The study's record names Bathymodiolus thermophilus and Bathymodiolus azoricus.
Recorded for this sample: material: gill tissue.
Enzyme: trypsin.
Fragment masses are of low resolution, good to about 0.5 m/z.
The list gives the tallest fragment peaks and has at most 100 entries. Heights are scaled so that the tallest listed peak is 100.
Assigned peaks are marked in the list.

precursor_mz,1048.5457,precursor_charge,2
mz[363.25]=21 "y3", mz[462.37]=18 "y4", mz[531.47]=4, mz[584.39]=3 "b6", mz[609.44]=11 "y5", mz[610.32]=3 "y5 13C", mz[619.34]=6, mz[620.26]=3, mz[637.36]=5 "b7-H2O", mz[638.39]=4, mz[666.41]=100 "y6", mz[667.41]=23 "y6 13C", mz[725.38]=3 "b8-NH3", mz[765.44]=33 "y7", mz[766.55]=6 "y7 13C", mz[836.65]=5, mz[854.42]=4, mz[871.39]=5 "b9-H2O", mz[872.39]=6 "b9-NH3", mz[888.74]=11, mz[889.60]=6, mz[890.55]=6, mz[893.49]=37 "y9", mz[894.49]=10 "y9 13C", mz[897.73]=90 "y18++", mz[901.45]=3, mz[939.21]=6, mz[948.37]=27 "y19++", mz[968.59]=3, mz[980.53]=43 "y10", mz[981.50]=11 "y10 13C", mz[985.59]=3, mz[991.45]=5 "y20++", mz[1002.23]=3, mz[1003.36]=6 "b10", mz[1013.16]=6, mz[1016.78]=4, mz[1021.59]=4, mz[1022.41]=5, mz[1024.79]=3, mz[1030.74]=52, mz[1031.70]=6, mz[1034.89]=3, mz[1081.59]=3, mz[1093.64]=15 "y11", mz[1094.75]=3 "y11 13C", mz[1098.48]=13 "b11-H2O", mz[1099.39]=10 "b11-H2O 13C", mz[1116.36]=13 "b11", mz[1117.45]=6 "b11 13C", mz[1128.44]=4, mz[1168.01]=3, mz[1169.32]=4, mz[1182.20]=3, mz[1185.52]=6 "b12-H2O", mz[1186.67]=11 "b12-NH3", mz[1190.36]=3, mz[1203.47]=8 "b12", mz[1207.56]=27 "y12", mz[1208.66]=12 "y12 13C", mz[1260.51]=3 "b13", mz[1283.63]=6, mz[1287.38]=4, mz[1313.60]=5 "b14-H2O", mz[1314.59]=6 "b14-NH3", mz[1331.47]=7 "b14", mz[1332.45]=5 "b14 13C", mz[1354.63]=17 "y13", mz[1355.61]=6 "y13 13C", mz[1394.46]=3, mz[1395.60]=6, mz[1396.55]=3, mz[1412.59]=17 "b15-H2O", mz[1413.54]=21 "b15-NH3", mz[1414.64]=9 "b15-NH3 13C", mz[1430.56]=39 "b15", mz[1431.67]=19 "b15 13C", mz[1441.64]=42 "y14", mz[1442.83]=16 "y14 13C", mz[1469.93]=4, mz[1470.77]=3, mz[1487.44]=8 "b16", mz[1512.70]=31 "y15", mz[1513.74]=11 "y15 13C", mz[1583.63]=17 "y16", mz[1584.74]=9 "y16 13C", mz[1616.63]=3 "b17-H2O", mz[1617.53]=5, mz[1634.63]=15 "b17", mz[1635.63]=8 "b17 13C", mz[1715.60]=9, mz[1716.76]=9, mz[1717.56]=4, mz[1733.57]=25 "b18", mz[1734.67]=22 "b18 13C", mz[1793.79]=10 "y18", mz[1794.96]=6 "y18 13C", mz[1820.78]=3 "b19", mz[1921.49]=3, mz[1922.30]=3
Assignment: NSTPLAASFNLSGAVGFVSTR
Estimated probability: 99%
Modified residues: none
Theoretical neutral mass: 2095.0698 Da
Intensity explained: 81%
Backbone bonds with an ion: 18 of 20
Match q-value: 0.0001
Order not shown by the fragments: P4-L5, T20-R21